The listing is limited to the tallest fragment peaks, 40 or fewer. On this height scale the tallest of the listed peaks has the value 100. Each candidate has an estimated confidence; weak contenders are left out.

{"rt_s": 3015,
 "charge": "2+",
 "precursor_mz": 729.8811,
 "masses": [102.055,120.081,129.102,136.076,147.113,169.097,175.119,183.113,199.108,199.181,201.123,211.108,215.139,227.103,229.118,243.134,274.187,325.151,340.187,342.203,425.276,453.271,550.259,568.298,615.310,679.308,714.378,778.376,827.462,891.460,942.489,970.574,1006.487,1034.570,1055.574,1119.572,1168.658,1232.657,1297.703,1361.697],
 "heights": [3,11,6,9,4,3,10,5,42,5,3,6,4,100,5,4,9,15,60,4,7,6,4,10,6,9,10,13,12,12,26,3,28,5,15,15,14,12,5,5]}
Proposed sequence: PELVELVEM[Oxidation]EVR [firm]
Molecular formula: C63H107N15O22S
Theoretical neutral mass: 1457.7436 Da
Source protein: Elongation factor Tu (tuf, B5Y989)
Protein positions: 144-155
Protein's organism: Coprothermobacter proteolyticus
Stretches of unproven order: V4-E5, E8-E10
Fragment ions: 102.055 -> immonium E, 175.119 -> y1, 199.108 -> a2, 201.123 -> int. VE-CO, 211.108 -> int. VE-H2O, 215.139 -> int. EL-CO, 227.103 -> b2, 229.118 -> int. VE, 243.134 -> int. EL, 274.187 -> y2, 340.187 -> b3, 342.203 -> int. ELV, 568.298 -> b5, 615.310 -> y5-CH4SO, 679.308 -> y5, 714.378 -> y6-CH4SO, 778.376 -> y6, 827.462 -> y7-CH4SO, 891.460 -> y7, 1055.574 -> y9-CH4SO, 1119.572 -> y9, 1168.658 -> y10-CH4SO, 1232.657 -> y10, 1297.703 -> y11-CH4SO, 1361.697 -> y11

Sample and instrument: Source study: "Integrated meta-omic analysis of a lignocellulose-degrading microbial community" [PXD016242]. Experimental condition: organism: SEM1b microbial consortium (Ruminiclostridium thermocellum, Coprothermobacter proteolyticus, Methanothermobacter thermautotrophicus and others); material: cells from culture; medium: spruce cellulose medium; time: 38 h. Protease used: trypsin. For these measurements the instrument was Q Exactive and fragmentation was done by HCD.